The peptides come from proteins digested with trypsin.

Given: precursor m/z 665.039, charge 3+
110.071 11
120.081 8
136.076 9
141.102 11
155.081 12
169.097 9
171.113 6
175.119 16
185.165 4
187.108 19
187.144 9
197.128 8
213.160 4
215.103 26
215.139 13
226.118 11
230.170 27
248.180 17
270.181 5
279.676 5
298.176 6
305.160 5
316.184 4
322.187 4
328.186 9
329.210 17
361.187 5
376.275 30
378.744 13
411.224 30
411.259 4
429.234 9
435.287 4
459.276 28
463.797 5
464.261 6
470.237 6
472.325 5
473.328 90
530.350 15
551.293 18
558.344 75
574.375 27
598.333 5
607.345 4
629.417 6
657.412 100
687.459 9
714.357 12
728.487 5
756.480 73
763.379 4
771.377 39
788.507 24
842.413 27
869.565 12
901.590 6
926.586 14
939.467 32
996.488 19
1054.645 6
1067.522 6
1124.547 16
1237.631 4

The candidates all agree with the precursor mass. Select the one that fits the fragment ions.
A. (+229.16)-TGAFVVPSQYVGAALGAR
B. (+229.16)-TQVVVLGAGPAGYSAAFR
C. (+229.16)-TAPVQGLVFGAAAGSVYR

B = (+229.16)-TQVVVLGAGPAGYSAAFR. Ion matches (b and y): 4 for A, 20 for B and 1 for C.

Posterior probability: 0.99
Fragment ions: 120.081 imm F | 136.076 imm Y | 141.102 internal-PA-CO | 155.081 internal-GP | 169.097 internal-PA | 171.113 internal-LG | 175.119 y1+ | 185.165 internal-VL-CO | 213.160 internal-VL | 226.118 internal-AGP | 230.170 whole tag | 270.181 internal-VLG | 305.160 y2-NH3+ | 322.187 y2+ | 459.276 b2+ | 464.261 y4+ | 470.237 y9++ | 530.350 a3+ | 551.293 y5+ | 558.344 b3+ | 629.417 a4+ | 657.412 b4+ | 714.357 y6+ | 728.487 a5+ | 756.480 b5+ | 771.377 y7+ | 842.413 y8+ | 869.565 b6+ | 926.586 b7+ | 939.467 y9+ | 996.488 y10+ | 1054.645 b9+ | 1067.522 y11+ | 1124.547 y12+ | 1237.631 y13+